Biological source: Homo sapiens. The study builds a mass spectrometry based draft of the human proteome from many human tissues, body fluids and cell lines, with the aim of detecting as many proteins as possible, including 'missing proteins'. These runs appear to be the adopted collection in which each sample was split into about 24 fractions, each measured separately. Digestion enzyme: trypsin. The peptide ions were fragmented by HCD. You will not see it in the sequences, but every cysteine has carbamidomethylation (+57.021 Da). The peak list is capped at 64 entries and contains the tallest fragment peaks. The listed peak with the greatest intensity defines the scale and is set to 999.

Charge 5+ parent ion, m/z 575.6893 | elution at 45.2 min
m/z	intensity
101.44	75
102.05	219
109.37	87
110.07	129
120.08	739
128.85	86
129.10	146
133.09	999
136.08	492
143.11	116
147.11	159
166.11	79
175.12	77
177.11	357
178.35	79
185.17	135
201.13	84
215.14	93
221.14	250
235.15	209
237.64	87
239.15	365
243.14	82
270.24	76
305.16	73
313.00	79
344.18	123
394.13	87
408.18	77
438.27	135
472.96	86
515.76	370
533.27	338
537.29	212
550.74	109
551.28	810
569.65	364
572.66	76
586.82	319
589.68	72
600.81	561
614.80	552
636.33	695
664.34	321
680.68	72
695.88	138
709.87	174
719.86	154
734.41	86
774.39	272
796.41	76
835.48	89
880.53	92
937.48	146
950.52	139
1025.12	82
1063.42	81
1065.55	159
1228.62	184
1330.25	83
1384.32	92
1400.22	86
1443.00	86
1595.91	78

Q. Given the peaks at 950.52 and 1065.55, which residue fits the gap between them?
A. Peak-to-peak difference 115.03; matches aspartate (D), residue mass 115.03.

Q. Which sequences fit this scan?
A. LELVHHGPM[Oxidation]AVAFEVYDDFLHYKK - 0.99

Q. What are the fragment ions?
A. 551.28 (b_10(2+)); 120.08 (immonium F); 636.33 (b_12(2+)); 600.81 (b_11(2+)); 614.80 (y_9(2+)); 136.08 (immonium Y); 515.76 (b_9(2+)); 533.27 (y_8(2+)); 664.34 (y_10(2+)); 774.39 (b_14(2+)); 102.05 (immonium E); 1228.62 (y_9); 709.87 (b_13(2+)); 147.11 (y_1); 1065.55 (y_8); 719.86 (y_11-18(2+)); 129.10 (y_1-18); 950.52 (y_7); 438.27 (y_3); 110.07 (immonium H); 344.18 (b_9(3+)); 215.14 (a_2); 835.48 (y_6); 394.13 (int. YDD); 243.14 (b_2)

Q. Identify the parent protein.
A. Dipeptidyl peptidase 1 (CTSC, P53634), residues 362 to 385.

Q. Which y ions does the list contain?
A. y1, y3, y6, y7, y8, y9 and y10.

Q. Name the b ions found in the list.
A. b2, b9, b10, b11, b12, b13 and b14.